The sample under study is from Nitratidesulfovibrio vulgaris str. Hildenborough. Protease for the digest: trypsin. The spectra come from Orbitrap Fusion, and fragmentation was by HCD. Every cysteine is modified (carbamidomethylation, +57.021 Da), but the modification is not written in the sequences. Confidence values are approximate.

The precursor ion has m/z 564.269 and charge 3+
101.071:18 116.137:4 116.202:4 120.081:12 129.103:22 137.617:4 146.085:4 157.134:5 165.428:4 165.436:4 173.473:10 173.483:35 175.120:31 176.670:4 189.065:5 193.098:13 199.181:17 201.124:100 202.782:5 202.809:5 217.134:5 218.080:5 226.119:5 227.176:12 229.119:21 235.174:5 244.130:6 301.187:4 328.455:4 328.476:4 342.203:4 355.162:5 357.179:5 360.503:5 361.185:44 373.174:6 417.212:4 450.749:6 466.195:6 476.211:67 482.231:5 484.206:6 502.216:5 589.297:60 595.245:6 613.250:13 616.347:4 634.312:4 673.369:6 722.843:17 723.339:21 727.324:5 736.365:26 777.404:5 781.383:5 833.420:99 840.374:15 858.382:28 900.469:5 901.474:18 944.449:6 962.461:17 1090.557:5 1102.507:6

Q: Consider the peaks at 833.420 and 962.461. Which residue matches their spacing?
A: The interval measures 129.041 and matches glutamate (E), residue mass 129.043.

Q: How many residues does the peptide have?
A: The peptide is 14 residues long.

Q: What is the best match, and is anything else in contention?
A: DLQEDKEPFIDADR
Match confidence: 99%
Other contenders: -

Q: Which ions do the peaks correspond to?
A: 101.071 (immonium Q) | 120.081 (immonium F) | 175.120 (y1) | 201.124 (a2) | 229.119 (b2) | 244.130 (int(DK)) | 355.162 (int(EDK-H2O)) | 357.179 (b3) | 361.185 (y3) | 373.174 (int(EDK)) | 417.212 (y7 2+) | 476.211 (y4) | 502.216 (int(EDKE)) | 589.297 (y5) | 722.843 (y12-H2O 2+) | 723.339 (y12-NH3 2+) | 736.365 (y6) | 833.420 (y7) | 840.374 (b7-H2O) | 858.382 (b7) | 944.449 (y8-H2O) | 962.461 (y8) | 1090.557 (y9) | 1102.507 (b9)

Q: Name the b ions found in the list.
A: b2, b3, b7 and b9.